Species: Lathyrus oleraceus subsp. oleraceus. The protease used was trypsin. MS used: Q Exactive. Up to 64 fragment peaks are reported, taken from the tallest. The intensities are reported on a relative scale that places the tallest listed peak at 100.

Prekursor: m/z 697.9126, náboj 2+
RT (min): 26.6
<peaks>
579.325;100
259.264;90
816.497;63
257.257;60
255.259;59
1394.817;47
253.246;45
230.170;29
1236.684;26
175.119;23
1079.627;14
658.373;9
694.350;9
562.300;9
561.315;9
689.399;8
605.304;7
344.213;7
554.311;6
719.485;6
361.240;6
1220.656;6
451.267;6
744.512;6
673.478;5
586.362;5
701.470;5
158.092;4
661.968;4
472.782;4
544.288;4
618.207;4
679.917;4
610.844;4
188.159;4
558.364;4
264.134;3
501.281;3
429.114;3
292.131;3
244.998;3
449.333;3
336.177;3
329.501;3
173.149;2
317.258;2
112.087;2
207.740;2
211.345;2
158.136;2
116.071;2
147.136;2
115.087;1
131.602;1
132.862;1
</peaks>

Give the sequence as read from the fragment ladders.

The precursor has m/z 697.9126 and charge 2+, which gives a neutral mass of 1393.811 Da.

The y ladder begins at 19.018 (water plus a proton) and is read from the C-terminus:
y1 175.119: +156.101 = R
y3 451.267: +276.148 = perhaps L/I + Y (order unknown)
y4 579.325: +128.058 = Q
y5 694.350: +115.025 = a gap consistent with D
Remainder from the last y ion to MH+: 700.47 = perhaps K(+229.16) + N, after taking off the terminal +229.16 (order unknown)

From the N-terminus, the b series, with one proton (1.007) as its origin:
b1 344.213: +343.206 = N with the terminal +229.16
b2 701.470: +357.257 = K(+229.16)
b3 816.497: +115.027 = a gap consistent with D

These singly charged ions give only part of the sequence: [+229.1629]-NK[+229.1629][115.027 Da]Q[276.148 Da]R.

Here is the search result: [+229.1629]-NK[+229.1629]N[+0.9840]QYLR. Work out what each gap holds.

115.027 Da is N[+0.9840], whose residues add up to 115.027.
276.148 Da is YL, whose residues add up to 276.147.
The whole peptide comes to 1393.808 Da, against 1393.811 measured.

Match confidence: 99%
Peak assignments: 112.087 = imm(R-NH3) | 158.092 = y1-NH3 | 175.119 = y1 | 230.170 = tag ion | 344.213 = b1 | 451.267 = y3 | 472.782 = b4++ | 554.311 = b5++ | 561.315 = y4-H2O | 562.300 = y4-NH3 | 579.325 = y4 | 673.478 = a2 | 689.399 = precursor-NH3++ | 694.350 = y5 | 701.470 = b2 | 816.497 = b3 | 1394.817 = precursor